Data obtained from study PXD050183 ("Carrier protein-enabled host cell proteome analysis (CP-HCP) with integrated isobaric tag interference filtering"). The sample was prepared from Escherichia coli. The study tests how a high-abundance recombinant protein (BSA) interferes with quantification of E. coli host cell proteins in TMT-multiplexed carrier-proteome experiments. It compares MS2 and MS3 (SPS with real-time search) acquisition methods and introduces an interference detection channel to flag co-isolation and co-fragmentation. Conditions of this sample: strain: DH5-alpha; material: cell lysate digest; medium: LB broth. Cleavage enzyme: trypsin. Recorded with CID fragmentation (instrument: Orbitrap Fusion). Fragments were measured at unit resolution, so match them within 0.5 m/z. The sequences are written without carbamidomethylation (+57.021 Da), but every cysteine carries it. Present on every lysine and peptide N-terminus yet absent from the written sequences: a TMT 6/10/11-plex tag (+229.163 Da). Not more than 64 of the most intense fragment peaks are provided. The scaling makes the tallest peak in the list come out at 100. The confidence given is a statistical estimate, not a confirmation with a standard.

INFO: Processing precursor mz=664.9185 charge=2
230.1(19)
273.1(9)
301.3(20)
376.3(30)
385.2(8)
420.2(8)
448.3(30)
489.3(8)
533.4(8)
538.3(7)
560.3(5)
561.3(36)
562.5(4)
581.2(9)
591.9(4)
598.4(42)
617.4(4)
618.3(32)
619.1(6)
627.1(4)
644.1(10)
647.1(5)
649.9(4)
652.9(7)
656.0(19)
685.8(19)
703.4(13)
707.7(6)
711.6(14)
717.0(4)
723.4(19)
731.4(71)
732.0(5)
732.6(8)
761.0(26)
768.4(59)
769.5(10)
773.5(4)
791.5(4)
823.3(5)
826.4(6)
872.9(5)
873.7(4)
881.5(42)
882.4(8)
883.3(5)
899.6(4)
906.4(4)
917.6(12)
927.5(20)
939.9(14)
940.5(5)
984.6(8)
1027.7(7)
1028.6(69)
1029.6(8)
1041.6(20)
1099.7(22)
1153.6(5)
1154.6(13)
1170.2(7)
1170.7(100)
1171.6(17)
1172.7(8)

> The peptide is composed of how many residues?
11 amino acid residues.

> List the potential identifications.
AFLGLPVGGIR
How sure: 99%

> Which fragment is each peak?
{"273.1": "a1", "301.3": "b1", "385.2": "y4-NH3 or y8++", "420.2": "a2", "448.3": "b2", "533.4": "a3", "561.3": "b3", "581.2": "y6-NH3", "598.4": "y6", "618.3": "b4", "619.1": "b4 13C", "656.0": "parent-H2O++", "703.4": "a5", "731.4": "b5", "768.4": "y8", "769.5": "y8 13C", "881.5": "y9", "882.4": "y9 13C", "899.6": "a7", "927.5": "b7", "984.6": "b8", "1028.6": "y10", "1029.6": "y10 13C", "1041.6": "b9", "1154.6": "b10"}

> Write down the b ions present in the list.
b1, b2, b3, b4, b5, b7, b8, b9 and b10.

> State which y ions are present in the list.
y6, y8, y9 and y10.